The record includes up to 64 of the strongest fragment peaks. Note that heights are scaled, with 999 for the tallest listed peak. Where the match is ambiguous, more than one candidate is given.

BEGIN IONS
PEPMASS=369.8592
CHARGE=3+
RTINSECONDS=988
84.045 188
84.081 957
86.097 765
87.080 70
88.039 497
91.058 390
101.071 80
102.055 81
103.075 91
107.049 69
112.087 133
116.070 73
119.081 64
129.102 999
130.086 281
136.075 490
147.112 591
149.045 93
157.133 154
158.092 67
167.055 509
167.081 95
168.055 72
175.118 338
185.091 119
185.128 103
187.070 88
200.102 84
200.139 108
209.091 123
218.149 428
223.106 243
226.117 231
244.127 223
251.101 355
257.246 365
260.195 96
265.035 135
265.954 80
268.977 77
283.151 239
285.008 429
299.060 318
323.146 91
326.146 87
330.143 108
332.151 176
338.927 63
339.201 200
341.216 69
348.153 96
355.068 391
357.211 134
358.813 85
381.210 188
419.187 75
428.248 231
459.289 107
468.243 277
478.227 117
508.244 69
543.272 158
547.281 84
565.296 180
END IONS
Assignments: 84.081: imm(K-NH3), 86.097: imm(L/I), 88.039: a1, 129.102: y1-H2O, 130.086: y1-NH3, 136.075: imm(Y), 147.112: y1, 200.139: y2-H2O, 218.149: y2, 226.117: b2-H2O, 244.127: b2, 283.151: y5^2, 330.143: int. PSY-H2O, 332.151: y6-NH3^2, 339.201: b3-H2O, 348.153: int. PSY, 357.211: b3, 381.210: y3, 419.187: int. PSYA, 428.248: b4, 468.243: y4, 543.272: b5, 547.281: y5-H2O, 565.296: y5
ID: DKLADPSYAK (confidence 99%)
Modifications: none
Calculated monoisotopic mass: 1106.5608 Da
Explained intensity: 55%
Bond coverage: 8 of 9
From protein: Adenylate kinase (adk, A0A0K2G9N7)
Organism: Nitrospira moscoviensis
Neutral mass: 1106.556 Da

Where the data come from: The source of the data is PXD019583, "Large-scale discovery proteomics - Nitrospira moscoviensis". The specimen is from Nitrospira moscoviensis. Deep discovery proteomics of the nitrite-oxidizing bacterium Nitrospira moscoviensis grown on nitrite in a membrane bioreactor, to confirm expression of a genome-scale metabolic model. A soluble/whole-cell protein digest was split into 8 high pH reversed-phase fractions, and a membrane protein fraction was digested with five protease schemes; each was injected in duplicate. The proteins were cleaved with trypsin. For these measurements the instrument was Q Exactive.